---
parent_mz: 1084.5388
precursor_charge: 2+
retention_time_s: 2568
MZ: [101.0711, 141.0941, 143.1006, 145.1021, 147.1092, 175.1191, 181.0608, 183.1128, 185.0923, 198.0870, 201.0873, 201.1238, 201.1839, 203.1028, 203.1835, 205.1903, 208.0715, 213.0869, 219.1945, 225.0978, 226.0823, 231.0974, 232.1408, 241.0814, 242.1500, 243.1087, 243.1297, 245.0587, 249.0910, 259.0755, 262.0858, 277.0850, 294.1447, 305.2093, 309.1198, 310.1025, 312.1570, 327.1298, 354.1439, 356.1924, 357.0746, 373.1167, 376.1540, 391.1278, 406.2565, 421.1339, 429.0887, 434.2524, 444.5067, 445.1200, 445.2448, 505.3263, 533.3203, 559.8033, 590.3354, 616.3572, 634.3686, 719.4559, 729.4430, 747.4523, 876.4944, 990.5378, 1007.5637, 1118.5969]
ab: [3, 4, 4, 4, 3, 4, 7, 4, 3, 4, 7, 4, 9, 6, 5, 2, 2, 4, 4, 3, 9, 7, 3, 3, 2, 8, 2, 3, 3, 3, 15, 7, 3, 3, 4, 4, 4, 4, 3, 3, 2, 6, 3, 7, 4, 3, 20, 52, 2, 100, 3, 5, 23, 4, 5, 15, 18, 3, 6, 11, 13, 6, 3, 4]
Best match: (itraq8)-EVTLENQLQNM(ox)EVTEA
Probability correct: 90%
Runners-up: none
Modifications: an iTRAQ 8-plex tag on the N-terminus and oxidation on M11 | Intensity explained: 39% | Bond coverage: 7 of 15 | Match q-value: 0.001 | Order not fixed by the main ion series: L8-A16
Assigned peaks:
434.2524,b1
533.3203,b2
634.3686,b3
747.4523,b4
876.4944,b5
990.5378,b6
1118.5969,b7
201.0873,y2-H2O
616.3572,b3-H2O
729.4430,b4-H2O
406.2565,a1
505.3263,a2
719.4559,a4
356.1924,int. NQL
373.1167,int. NM(ox)E-H2O
376.1540,int. M(ox)EV
391.1278,int. NM(ox)E
101.0711,imm Q
305.2093,tag ion

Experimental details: The sample was taken from Rattus rattus. Experimental condition: material: INS-1E insulinoma cells; strain: INS-1E. The enzyme used for digestion was trypsin. Peptides were fragmented with HCD and the spectra were recorded on LTQ Orbitrap Velos.